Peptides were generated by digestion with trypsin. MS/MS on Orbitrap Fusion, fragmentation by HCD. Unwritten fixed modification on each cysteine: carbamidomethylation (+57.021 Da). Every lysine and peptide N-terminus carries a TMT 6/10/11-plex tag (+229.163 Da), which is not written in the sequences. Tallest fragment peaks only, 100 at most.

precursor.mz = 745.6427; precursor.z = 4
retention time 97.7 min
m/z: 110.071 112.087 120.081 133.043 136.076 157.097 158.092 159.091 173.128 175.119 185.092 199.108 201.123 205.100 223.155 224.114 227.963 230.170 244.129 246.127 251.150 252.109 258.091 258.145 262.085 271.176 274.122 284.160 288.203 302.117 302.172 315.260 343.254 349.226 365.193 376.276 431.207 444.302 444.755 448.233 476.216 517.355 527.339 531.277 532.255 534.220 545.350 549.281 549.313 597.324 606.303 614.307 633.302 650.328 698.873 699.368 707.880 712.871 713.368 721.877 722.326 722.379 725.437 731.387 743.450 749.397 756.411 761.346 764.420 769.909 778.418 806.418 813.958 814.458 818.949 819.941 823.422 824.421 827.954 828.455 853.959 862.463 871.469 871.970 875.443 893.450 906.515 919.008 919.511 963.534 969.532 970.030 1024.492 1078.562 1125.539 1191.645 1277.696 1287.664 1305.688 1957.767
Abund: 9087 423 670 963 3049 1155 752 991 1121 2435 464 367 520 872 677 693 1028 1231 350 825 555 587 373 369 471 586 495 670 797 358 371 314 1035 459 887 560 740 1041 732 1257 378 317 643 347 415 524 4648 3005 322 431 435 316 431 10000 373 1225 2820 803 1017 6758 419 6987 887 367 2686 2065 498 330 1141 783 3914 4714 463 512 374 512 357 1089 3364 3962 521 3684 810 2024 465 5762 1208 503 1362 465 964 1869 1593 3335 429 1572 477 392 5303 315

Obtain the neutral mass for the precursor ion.
With 1.00728 as the proton mass, (m/z − 1.00728) × 4 = 2978.542 Da.

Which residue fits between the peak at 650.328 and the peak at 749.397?
The gap amounts to 99.069; the matching residue is valine (V) at residue mass 99.068.

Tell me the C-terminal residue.
Arginine, i.e. R.

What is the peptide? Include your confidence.
  LTTPTYGDLNHLVSLTMSGVTTCLR, almost certain, 99%

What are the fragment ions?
[(175.119, "y1"), (288.203, "y2"), (448.233, "y3"), (549.281, "y4"), (650.328, "y5"), (749.397, "y6"), (806.418, "y7"), (893.450, "y8"), (1024.492, "y9"), (1125.539, "y10"), (712.871, "y13(2+)"), (343.254, "b1"), (444.302, "b2"), (545.350, "b3"), (743.450, "b5"), (906.515, "b6"), (963.534, "b7"), (1078.562, "b8"), (1191.645, "b9"), (1305.688, "b10"), (721.877, "b11(2+)"), (778.418, "b12(2+)"), (827.954, "b13(2+)"), (871.469, "b14(2+)"), (158.092, "y1-NH3"), (271.176, "y2-NH3"), (431.207, "y3-NH3"), (532.255, "y4-NH3"), (633.302, "y5-NH3"), (731.387, "y6-H2O"), (875.443, "y8-H2O"), (527.339, "b3-H2O"), (725.437, "b5-H2O"), (713.368, "b11-NH3(2+)"), (769.909, "b12-NH3(2+)"), (818.949, "b13-H2O(2+)"), (862.463, "b14-H2O(2+)"), (919.008, "b15-H2O(2+)"), (969.532, "b16-H2O(2+)"), (970.030, "b16-NH3(2+)"), (315.260, "a1"), (517.355, "a3"), (1277.696, "a10"), (157.097, "internal GV"), (173.128, "internal SL-CO"), (199.108, "internal TP"), (201.123, "internal SL"), (223.155, "internal HL-CO"), (224.114, "internal NH-CO"), (244.129, "internal SGV"), (246.127, "internal CL-CO"), (251.150, "internal HL"), (252.109, "internal NH"), (258.145, "internal GVT"), (262.085, "internal TC"), (274.122, "internal CL"), (284.160, "internal SLT-H2O"), (302.172, "internal SLT"), (365.193, "internal LNH"), (476.216, "internal TTCL"), (534.220, "internal PTYGD"), (110.071, "H immonium"), (112.087, "R-NH3 immonium"), (133.043, "C(cam) immonium"), (136.076, "Y immonium"), (230.170, "intact tag"), (722.379, "b11(2+) iso1"), (828.455, "b13(2+) iso1")]

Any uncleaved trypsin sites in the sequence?
No missed sites.